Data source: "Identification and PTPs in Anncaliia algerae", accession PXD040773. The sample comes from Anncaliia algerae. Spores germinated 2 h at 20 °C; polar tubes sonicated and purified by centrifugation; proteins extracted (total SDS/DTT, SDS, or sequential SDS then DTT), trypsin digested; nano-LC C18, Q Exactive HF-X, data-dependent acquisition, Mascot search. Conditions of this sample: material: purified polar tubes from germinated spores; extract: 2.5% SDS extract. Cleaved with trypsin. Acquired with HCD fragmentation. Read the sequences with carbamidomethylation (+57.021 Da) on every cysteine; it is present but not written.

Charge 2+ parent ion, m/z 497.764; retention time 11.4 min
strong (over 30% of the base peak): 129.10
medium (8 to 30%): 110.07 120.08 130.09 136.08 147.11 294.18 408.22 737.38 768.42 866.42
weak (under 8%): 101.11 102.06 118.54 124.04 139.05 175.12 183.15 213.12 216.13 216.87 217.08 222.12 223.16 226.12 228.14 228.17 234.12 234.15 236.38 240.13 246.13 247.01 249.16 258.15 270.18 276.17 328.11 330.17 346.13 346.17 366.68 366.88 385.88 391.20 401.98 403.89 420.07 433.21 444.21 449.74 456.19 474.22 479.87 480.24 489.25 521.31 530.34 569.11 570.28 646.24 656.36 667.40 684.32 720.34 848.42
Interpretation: KESEINFK, probability 0.99
PTMs: none; Elemental formula: C44H71N11O15; Theoretical neutral mass: 993.5131 Da; Share of listed intensity explained: 61%; Backbone bonds with an ion: 6 of 7; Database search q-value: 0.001; Protein's organism: Anncaliia algerae; Observed mass: 993.513 Da; Residues the ladder does not order: S3-E4
Matched peaks: y1-H2O (129.10) | y1 (147.11) | y6 (737.38) | imm F (120.08) | y1-NH3 (130.09) | y7 (866.42) | y2 (294.18) | y3 (408.22) | y4 (521.31) | p-NH3^2 (489.25) | b2-H2O (240.13) | a1 (101.11) | b7 (848.42) | b2 (258.15) | y6-NH3 (720.34) | imm E (102.06) | b6-NH3 (684.32) | y3-NH3 (391.20) | b4 (474.22) | y2-H2O (276.17) | b5-NH3 (570.28) | int SEI (330.17) | int SEIN (444.21)